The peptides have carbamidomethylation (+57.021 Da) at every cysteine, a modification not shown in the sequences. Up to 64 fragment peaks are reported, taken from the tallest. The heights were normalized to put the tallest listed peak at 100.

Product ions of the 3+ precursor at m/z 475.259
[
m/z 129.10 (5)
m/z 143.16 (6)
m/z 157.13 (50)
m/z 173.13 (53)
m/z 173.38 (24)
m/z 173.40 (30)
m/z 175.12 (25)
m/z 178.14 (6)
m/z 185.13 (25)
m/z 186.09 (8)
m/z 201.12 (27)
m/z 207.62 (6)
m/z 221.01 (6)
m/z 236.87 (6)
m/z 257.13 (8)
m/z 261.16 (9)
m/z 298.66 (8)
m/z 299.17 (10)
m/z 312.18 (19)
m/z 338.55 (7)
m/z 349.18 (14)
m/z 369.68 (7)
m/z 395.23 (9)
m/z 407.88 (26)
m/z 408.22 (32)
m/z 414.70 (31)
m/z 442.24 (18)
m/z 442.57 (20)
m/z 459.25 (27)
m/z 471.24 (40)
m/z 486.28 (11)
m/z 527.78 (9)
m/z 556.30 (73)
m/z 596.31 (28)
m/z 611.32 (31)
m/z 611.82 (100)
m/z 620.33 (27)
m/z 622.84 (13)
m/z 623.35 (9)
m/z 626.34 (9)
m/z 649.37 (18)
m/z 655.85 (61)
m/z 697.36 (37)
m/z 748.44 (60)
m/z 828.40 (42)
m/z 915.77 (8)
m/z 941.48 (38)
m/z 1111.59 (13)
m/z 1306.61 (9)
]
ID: LAQGLLMTHFHR
Est. probability: 0.99
PTMs: none
Chemical formula: C64H102N20O15S
Monoisotopic mass: 1422.7554 Da
Bonds covered: 11 of 11
Protein: Cobalt-precorrin-5B C(1)-methyltransferase (cbiD, A0A0D8FYE3)
Position in protein: 253-264
Protein's organism: Ferrimicrobium acidiphilum
Neutral mass: 1422.755 Da
Residues whose order the peaks leave open: none
Ions assigned: y10-NH3++ = 611.82, y9++ = 556.30, y11++ = 655.85, a2 = 157.13, y6 = 828.40, y7++ = 471.24, y7 = 941.48, y5 = 697.36, y6++ = 414.70, y10-H2O++ = 611.32, y4 = 596.31, y3 = 459.25, y10++ = 620.33, b2 = 185.13, y1 = 175.12, y2 = 312.18, y5++ = 349.18, y9 = 1111.59, QGL internal = 299.17, y8++ = 527.78, QG internal = 186.09, y4++ = 298.66, AQG internal = 257.13

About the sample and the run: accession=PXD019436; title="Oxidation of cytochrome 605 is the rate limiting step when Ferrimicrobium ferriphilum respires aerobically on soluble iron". The sample analysed here came from Ferrimicrobium acidiphilum DSM 19497. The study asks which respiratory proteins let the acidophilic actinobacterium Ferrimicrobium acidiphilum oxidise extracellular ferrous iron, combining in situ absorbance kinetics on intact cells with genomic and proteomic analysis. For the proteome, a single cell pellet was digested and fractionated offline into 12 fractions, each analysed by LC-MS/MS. Experimental condition: run type: fraction series; strain: DSM 19497; material: cells; fraction: basic reverse phase fraction 04. The protease here was trypsin. Fragmentation by HCD; spectra measured on Orbitrap Fusion.